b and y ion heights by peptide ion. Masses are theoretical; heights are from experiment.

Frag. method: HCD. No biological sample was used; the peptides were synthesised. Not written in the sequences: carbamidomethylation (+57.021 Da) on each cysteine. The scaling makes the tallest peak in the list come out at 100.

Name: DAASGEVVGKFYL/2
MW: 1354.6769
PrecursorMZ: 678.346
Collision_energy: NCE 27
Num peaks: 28
132.102 33 y1
187.071 100 b2
258.108 73 b3
295.165 75 y2
345.140 45 b4
363.713 1 y6^2+
402.162 10 b5
413.247 1 y7^2+
442.234 13 y3
457.733 14 b10^2+
506.279 2 y9^2+
531.205 36 b6
549.795 1 y10^2+
570.329 19 y4
612.798 3 b12^2+
627.350 80 y5
630.273 41 b7
726.419 56 y6
729.341 23 b8
786.363 7 b9
825.487 31 y7
914.458 15 b10
954.529 9 y8
1011.551 25 y9
1061.526 57 b11
1098.583 28 y10
1169.620 5 y11
1224.589 6 b12

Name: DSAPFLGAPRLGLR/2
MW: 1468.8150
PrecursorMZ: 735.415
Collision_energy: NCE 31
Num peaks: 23
175.119 12 y1
203.066 2 b2
274.103 1 b3
288.203 1 y2
345.224 1 y3
371.156 2 b4
391.753 1 y7^2+
420.264 2 y8^2+
458.309 1 y4
476.806 1 y9^2+
518.225 2 b5
598.867 20 y11^2+
631.309 1 b6
634.385 6 y12^2+
677.901 100 y13^2+
688.330 1 b7
711.462 2 y6
759.367 1 b8
839.521 4 y8
952.605 1 y9
1012.521 1 b10
1196.726 1 y11
1295.711 5 b13

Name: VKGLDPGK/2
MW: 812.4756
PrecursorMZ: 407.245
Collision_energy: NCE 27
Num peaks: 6
147.113 6 y1
228.171 8 b2
301.187 3 y3
513.303 5 b5
586.320 32 y6
667.377 100 b7

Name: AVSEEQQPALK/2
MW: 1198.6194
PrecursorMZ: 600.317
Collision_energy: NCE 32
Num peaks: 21
147.113 15 y1
171.113 49 b2
258.145 10 b3
260.197 9 y2
331.234 4 y3
387.187 2 b4
407.227 2 y7^2+
428.287 81 y4
471.748 1 y8^2+
515.264 5 y9^2+
516.230 3 b5
556.345 10 y5
564.798 1 y10^2+
644.289 2 b6
684.404 20 y6
772.347 3 b7
813.446 44 y7
940.437 1 b9
942.489 20 y8
1029.521 100 y9
1128.589 1 y10

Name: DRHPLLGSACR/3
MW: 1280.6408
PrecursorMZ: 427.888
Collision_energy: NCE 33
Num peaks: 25
175.119 9 y1
203.597 1 y3^2+
205.101 8 b3^2+
247.113 1 y4^2+
253.627 12 b4^2+
272.135 25 b2
310.169 12 b5^2+
332.166 1 y6^2+
335.150 4 y2
366.711 2 b6^2+
395.222 1 b7^2+
406.187 8 y3
409.194 100 b3
437.234 2 y8^2+
438.738 1 b8^2+
474.257 1 b9^2+
493.219 14 y4
506.247 5 b4
550.240 89 y5
619.331 20 b5
663.324 78 y6
732.415 1 b6
776.408 10 y7
789.437 1 b7
873.461 2 y8

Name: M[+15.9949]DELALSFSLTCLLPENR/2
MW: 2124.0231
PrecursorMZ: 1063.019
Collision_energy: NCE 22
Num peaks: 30
175.119 1 y1
263.070 2 b2
289.162 2 y2
392.112 5 b3
418.204 1 y3
505.196 7 b4
515.257 100 y4
576.233 12 b5
628.341 15 y5
689.317 12 b6
741.425 4 y6
776.349 6 b7
901.456 8 y7
923.418 4 b8
1002.504 11 y8
1010.450 3 b9
1115.588 6 y9
1123.534 2 b10
1202.620 14 y10
1224.582 4 b11
1349.688 11 y11
1384.612 1 b12
1436.720 21 y12
1497.696 8 b13
1549.804 10 y13
1610.780 28 b14
1620.841 7 y14
1707.833 1 b15
1733.925 2 y15
1836.876 1 b16

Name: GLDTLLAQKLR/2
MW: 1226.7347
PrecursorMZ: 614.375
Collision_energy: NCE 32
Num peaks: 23
171.113 20 b2
175.119 11 y1
286.140 14 b3
288.203 8 y2
308.200 2 y5^2+
364.742 7 y6^2+
387.187 25 b4
416.298 9 y3
421.285 7 y7^2+
471.808 20 y8^2+
500.271 11 b5
529.322 20 y9^2+
544.357 21 y4
585.864 3 y10^2+
613.356 3 b6
615.394 78 y5
684.393 2 b7
728.478 100 y6
812.451 1 b8
841.562 34 y7
942.609 21 y8
1053.630 2 b10
1057.636 31 y9

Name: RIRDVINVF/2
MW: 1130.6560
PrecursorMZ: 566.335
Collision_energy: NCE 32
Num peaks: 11
166.086 41 y1
265.155 10 y2
271.164 73 b4^2+
320.698 11 b5^2+
377.240 11 b6^2+
434.262 100 b7^2+
483.796 45 b8^2+
541.320 37 b4
591.350 8 y5
867.516 7 b7
975.562 9 y8

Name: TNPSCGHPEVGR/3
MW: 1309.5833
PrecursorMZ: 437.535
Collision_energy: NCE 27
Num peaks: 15
175.119 1 y1
216.098 18 b2
232.140 1 y2
279.156 6 y5^2+
331.209 2 y3
376.196 2 y7^2+
456.211 7 y8^2+
499.727 15 y9^2+
548.254 100 y10^2+
557.304 12 y5
605.275 2 y11^2+
694.363 1 y6
751.385 2 y7
911.415 2 y8
998.447 1 y9

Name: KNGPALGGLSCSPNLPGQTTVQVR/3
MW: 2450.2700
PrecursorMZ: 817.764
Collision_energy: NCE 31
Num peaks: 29
175.119 7 y1
274.187 2 y2
402.246 5 y3
448.253 2 b10^2+
468.257 3 b5
493.275 29 y9^2+
501.314 4 y4
549.817 4 y10^2+
581.341 7 b6
602.362 6 y5
620.311 2 b13^2+
638.362 1 b7
655.365 4 y12^2+
677.333 6 b14^2+
695.383 2 b8
703.410 14 y6
733.875 9 b15^2+
808.468 4 b9
831.468 5 y7
888.490 16 y8
895.500 4 b10
907.465 3 y17^2+
985.543 100 y9
1055.530 5 b11
1098.627 3 y10
1142.562 12 b12
1309.722 5 y12
1353.658 4 b14
1466.742 8 b15

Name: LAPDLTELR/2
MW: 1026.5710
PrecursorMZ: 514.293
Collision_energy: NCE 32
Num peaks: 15
175.119 3 y1
185.128 8 b2
288.203 9 y2
316.192 1 y5^2+
373.706 1 y6^2+
397.208 1 b4
417.246 5 y3
422.232 100 y7^2+
457.751 3 y8^2+
518.293 16 y4
631.377 28 y5
740.383 1 b7
746.404 30 y6
843.457 27 y7
914.494 2 y8

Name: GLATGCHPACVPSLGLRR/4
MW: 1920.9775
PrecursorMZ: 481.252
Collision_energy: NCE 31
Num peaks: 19
171.113 21 b2
175.119 10 y1
242.150 4 b3
399.751 9 y7^2+
409.233 5 y11^3+
454.919 10 y12^3+
501.326 1 y4
508.263 6 y13^3+
527.270 16 y14^3+
529.300 6 y9^2+
560.952 29 y15^3+
564.819 11 y10^2+
584.631 35 y16^3+
613.345 100 y11^2+
622.326 1 y17^3+
681.875 12 y12^2+
761.890 1 y13^2+
790.401 6 y14^2+
798.494 4 y7